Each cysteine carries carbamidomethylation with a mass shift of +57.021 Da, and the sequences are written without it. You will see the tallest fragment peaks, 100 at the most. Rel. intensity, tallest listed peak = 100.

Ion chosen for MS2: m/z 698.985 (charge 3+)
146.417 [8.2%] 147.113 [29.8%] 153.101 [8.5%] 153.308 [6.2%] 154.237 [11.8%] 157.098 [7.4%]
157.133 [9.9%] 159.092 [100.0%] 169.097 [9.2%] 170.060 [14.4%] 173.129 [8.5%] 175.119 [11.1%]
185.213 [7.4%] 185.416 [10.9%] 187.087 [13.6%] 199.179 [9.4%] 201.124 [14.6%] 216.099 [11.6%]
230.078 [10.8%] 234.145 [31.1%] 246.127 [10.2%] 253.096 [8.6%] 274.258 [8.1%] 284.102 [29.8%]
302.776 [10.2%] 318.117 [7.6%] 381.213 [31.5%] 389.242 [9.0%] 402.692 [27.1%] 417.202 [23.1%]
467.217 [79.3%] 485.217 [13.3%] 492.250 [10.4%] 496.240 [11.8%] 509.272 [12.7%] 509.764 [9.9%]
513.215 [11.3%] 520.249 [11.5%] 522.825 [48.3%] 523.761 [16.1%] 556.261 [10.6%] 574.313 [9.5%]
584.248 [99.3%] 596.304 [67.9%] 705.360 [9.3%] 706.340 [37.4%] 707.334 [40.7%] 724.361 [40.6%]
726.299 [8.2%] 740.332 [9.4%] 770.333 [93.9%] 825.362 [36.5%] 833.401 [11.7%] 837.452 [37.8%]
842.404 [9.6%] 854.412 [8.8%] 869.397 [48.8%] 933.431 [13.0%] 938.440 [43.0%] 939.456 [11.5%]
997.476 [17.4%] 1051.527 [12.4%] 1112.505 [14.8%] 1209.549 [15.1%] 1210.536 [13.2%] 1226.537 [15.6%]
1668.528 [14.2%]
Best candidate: HDM[Oxidation]LAWVNDCLQSQFSK
Chance of being right: 0.99
Also possible: none in contention
Mods: oxidation on M3; Formula: C90H135N25O29S2; Calculated mass: 2093.9299 Da; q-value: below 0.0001; Order not shown by the fragments: H1-D2, M3-L4
Peak labels: 147.113 -> y1, 159.092 -> imm. W, 216.099 -> QS internal, 230.078 -> ND internal, 234.145 -> y2, 253.096 -> b2, 381.213 -> y3, 485.217 -> a4, 492.250 -> y4-NH3, 509.272 -> y4, 513.215 -> b4, 520.249 -> b5-CH4SO, 584.248 -> b5, 596.304 -> y5, 707.334 -> y6-NH3, 724.361 -> y6, 770.333 -> b6, 837.452 -> y7, 869.397 -> b7, 997.476 -> y8, 1112.505 -> y9, 1226.537 -> y10

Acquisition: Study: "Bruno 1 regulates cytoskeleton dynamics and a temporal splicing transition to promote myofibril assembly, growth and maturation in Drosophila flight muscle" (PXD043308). The origin of the sample is Drosophila melanogaster. Conditions of this sample: material: flight muscle. Proteolysis was carried out with trypsin. Acquired on Q Exactive HF with HCD.